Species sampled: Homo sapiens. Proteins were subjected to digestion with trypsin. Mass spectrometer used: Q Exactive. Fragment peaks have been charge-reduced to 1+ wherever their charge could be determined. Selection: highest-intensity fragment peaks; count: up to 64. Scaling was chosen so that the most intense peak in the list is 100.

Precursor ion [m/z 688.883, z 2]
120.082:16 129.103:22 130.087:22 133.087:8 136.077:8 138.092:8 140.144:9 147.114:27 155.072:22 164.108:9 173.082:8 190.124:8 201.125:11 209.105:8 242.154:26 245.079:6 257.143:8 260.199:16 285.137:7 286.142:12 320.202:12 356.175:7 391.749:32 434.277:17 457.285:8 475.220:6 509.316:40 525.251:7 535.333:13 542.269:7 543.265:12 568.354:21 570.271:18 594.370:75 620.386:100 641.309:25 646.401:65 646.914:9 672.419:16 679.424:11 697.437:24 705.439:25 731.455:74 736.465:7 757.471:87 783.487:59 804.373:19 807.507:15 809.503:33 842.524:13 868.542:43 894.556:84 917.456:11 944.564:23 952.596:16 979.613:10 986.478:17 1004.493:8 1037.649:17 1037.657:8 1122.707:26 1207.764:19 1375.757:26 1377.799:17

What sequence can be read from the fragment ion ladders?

The uncharged mass of the precursor at m/z 688.883 (2+) is 1375.751 Da.

y-ion series, C-terminus onward, starting at 19.018 (water plus a proton):
y1 147.114: +128.096 = K
y2 260.199: +113.085 = L/I
y(n) 736.465: +476.266 = a gap of unknown composition
y(n) 807.507: +71.042 = A
y(n) 944.564: +137.057 = H
From the last y ion up to MH+: 432.19 = a gap of unknown composition

Series: b; read from: N-terminus; start: a proton (1.007):
b(n) 286.142: +285.135 = possibly E + R, or V + W
b(n) 570.271: +284.129 = possibly F + H
b(n) 641.309: +71.038 = A
b(n) 804.373: +163.064 = Y
b(n) 917.456: +113.083 = L/I
b(n) 1004.493: +87.037 = S
Beyond the last b ion, up to the whole peptide (MH+, less water): 354.26 = a gap of unknown composition

Between the cleavages of b 286.142 and y 944.564, by the precursor mass: 147.06 = F
Between the cleavages of b 1004.493 and y 260.199, by the precursor mass: 113.07 = L/I

Putting the steps together: <285.135>FHAYLSLLK. This is not a full sequence. Each L may be isoleucine.

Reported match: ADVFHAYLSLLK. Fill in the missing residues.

285.135: ADV, 285.132 by calculation
Total: 1375.750 Da calculated, 1375.751 Da from the precursor.

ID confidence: almost certain
Ion assignments: 147.114 y1; 260.199 y2; 736.465 y6; 807.507 y7; 944.564 y8; 286.142 b3; 570.271 b5; 641.309 b6; 804.373 b7; 917.456 b8; 1004.493 b9; 129.103 y1-H2O; 130.087 y1-NH3; 986.478 b9-H2O; 120.082 F immonium; 136.077 Y immonium